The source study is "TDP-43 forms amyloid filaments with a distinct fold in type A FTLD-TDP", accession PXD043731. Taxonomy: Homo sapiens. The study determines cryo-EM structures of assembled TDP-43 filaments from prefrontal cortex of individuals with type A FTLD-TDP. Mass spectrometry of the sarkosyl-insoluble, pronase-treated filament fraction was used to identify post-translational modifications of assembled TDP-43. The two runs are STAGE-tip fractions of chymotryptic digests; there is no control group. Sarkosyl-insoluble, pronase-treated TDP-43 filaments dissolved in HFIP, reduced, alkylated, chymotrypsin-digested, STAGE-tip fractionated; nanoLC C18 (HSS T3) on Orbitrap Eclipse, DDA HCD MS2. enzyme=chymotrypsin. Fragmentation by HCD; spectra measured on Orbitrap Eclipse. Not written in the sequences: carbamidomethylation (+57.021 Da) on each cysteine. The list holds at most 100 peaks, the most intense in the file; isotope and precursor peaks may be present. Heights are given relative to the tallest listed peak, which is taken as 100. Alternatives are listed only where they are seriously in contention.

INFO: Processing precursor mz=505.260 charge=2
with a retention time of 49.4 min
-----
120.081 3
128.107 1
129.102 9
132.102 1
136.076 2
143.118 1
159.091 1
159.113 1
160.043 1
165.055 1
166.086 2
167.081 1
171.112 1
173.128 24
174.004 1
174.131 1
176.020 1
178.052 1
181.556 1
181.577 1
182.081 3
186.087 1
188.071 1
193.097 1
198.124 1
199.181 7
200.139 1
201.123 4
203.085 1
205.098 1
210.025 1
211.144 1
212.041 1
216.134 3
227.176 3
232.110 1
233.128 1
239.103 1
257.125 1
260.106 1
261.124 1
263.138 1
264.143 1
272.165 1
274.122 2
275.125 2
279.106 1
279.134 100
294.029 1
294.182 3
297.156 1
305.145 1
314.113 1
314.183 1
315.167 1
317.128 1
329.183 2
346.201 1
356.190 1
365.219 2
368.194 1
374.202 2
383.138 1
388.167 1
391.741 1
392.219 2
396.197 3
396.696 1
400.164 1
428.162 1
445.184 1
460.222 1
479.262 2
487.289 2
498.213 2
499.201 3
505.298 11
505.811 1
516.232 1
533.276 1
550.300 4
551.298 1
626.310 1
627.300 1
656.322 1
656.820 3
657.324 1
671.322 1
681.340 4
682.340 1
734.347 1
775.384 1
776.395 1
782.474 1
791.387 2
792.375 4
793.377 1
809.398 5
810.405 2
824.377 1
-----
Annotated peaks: y1 at 166.09; y2 at 294.18; y3 at 365.22; y4 at 479.26; y5 at 550.30; y6 at 681.34; y7 at 809.40; b2 at 201.12; b3 at 329.18; b4 at 460.22; y5-NH3 at 533.28; y7-NH3 at 792.38; a2 at 173.13; internal ANA at 257.13; internal NAK at 314.18; internal MAN at 317.13; internal MANA at 388.17; internal QMAN at 445.18; immonium F at 120.08; a2 iso1 at 174.13; y5 iso1 at 551.30; y6 iso1 at 682.34; y7-NH3 iso1 at 793.38; y7 iso1 at 810.41
Rank 1: SIQMANAKF [confident, 99%]
Modified residues: none | Chemical formula: C44H72N12O13S | Share of listed intensity explained: 25% | Bonds covered: 7 of 8 | Source protein: Cytoplasmic dynein 1 heavy chain 1 (DYNC1H1, Q14204) | Position in protein: 1858-1866 | Organism: Homo sapiens | Observed mass: 1008.505 Da